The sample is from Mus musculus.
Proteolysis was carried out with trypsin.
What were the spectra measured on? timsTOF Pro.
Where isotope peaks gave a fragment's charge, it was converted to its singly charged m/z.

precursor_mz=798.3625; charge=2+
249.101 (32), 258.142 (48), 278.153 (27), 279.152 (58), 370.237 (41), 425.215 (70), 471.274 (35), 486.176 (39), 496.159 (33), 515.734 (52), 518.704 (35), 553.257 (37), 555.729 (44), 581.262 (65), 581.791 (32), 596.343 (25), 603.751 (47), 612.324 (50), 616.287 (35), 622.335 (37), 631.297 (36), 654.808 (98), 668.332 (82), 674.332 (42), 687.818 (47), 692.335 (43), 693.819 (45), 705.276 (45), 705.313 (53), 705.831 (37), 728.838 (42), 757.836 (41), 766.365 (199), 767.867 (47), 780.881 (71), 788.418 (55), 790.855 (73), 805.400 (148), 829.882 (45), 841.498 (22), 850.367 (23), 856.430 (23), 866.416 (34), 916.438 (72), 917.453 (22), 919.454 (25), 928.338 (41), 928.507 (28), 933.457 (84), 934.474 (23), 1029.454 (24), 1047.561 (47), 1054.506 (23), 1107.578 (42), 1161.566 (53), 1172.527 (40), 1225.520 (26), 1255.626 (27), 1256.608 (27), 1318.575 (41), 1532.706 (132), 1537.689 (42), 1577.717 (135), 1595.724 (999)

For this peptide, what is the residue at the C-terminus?
Lysine, i.e. K.

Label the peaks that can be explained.
  278.15 y2
  425.22 y3
  668.33 y6
  805.40 y7
  933.46 y8
  1161.57 y10
  654.81 y11++
  1318.58 b12
  916.44 y8-NH3
  766.37 parent-CH4SO++
  1595.72 parent

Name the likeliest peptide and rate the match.
GETM[+15.9949]DLQHGSVFMK
Assignment confidence: high
Alternative assignments: -

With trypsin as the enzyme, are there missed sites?
No missed sites.

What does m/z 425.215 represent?
The peak at m/z 425.215 is y3: the last 3 residues (FMK), charge 1+.

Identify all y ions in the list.
y2, y3, y6, y7, y8, y10 and y11.

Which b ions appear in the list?
b12.